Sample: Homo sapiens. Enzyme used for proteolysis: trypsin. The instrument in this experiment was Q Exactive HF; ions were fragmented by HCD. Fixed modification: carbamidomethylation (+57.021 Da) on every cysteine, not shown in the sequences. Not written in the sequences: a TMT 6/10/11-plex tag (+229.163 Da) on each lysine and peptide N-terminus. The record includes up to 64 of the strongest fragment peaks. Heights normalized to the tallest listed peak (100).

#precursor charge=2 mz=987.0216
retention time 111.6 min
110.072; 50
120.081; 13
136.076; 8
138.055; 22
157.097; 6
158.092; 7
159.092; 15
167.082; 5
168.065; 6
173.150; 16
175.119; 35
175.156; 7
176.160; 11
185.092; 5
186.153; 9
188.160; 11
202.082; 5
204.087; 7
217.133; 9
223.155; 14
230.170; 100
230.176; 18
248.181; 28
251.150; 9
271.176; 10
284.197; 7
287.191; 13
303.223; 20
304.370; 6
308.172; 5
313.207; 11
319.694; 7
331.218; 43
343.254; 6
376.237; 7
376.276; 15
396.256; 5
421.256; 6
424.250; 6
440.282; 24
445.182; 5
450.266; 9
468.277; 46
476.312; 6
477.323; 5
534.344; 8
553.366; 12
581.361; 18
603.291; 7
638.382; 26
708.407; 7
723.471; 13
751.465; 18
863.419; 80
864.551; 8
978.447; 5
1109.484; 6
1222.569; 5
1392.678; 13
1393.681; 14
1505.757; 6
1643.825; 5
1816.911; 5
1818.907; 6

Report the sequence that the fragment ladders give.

In neutral form, the 2+ precursor at m/z 987.0216 has a mass of 1972.029 Da.

Series: y; read from: C-terminus; start: water plus a proton (19.018):
y1 175.119: +156.101 = R
y? 863.419: +688.300 = an unassigned stretch
y? 978.447: +115.028 = D
y? 1109.484: +131.037 = M
y? 1222.569: +113.085 = L/I
y? 1392.678: +170.109 = a mass that would fit A + V, or G + L/I
y? 1505.757: +113.079 = L/I
MH+ exceeds the last y ion by 467.28, corresponding to a mass that would fit H + T, after taking off the terminal +229.16

b series read N-terminus first; origin at a proton (1.007):
b1 331.218: +330.211 = T with the terminal +229.16
b2 468.277: +137.059 = H
b3 581.361: +113.084 = L/I
b4 638.382: +57.021 = G
b5 751.465: +113.083 = L/I
b6 864.551: +113.086 = L/I

Putting the steps together: THLGLLMD(688.300 Da)R. This is not a full sequence. L stands for leucine or isoleucine, which have the same mass.

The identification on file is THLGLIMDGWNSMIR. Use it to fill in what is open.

GWNSMI accounts for the 688.300 gap (calc. 688.300).
The whole peptide comes to 1972.023 Da, against 1972.029 measured.

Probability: 99%
Peak annotations: 230.170 -> intact tag, 863.419 -> y7, 110.072 -> H immonium, 468.277 -> b2, 331.218 -> b1, 175.119 -> y1, 638.382 -> b4, 440.282 -> a2, 303.223 -> a1, 581.361 -> b3, 751.465 -> b5, 159.092 -> W immonium, 1393.681 -> y12 isotope, 223.155 -> HL-CO internal, 1392.678 -> y12, 723.471 -> a5, 553.366 -> a3, 271.176 -> y2-NH3, 251.150 -> HL internal, 450.266 -> b2-H2O, 864.551 -> b6, 158.092 -> y1-NH3, 603.291 -> y5-NH3, 284.197 -> LGL internal, 1109.484 -> y9, 1505.757 -> y13, 421.256 -> HLGL internal, 202.082 -> NS internal, 308.172 -> HLG internal, 1222.569 -> y10, 978.447 -> y8, 445.182 -> GWNS internal